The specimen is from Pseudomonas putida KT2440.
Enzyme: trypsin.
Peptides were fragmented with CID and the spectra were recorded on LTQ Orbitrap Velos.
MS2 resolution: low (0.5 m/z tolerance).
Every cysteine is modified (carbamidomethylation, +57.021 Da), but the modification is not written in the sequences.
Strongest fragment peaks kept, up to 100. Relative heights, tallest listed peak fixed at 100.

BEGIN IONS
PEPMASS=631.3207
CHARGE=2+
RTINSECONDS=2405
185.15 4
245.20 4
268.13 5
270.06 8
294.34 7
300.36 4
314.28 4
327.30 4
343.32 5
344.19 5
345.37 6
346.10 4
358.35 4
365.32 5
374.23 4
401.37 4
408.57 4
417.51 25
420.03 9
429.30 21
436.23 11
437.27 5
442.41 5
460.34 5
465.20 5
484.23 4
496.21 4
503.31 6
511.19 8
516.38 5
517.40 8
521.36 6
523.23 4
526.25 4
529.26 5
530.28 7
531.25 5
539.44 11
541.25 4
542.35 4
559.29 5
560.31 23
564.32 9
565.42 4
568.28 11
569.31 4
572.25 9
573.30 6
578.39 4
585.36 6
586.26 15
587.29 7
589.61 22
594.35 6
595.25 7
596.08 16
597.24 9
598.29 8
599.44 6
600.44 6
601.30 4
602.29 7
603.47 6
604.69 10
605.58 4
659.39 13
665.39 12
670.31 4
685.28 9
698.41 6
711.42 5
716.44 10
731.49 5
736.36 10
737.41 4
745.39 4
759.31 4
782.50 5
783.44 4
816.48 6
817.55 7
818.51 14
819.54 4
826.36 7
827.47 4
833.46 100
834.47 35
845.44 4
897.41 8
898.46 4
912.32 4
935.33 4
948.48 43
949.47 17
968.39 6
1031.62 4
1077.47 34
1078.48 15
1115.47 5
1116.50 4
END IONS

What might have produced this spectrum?
ALEDPATQAAFK
Conf.: firm, 99%

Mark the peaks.
185.15 -> b2, 314.28 -> b3, 365.32 -> y3, 417.51 -> y8++, 429.30 -> b4, 436.23 -> y4, 526.25 -> b5, 539.44 -> y10++, 564.32 -> y5, 565.42 -> y5 13C, 596.08 -> y11++, 665.39 -> y6, 698.41 -> b7, 736.36 -> y7, 737.41 -> y7 13C, 826.36 -> b8, 827.47 -> b8 13C, 833.46 -> y8, 834.47 -> y8 13C, 897.41 -> b9, 898.46 -> b9 13C, 948.48 -> y9, 949.47 -> y9 13C, 968.39 -> b10, 1077.47 -> y10, 1078.48 -> y10 13C, 1115.47 -> b11, 1116.50 -> b11 13C

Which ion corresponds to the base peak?
The m/z 833.46 peak is y8, meaning the last 8 residues (PATQAAFK), charge 1+.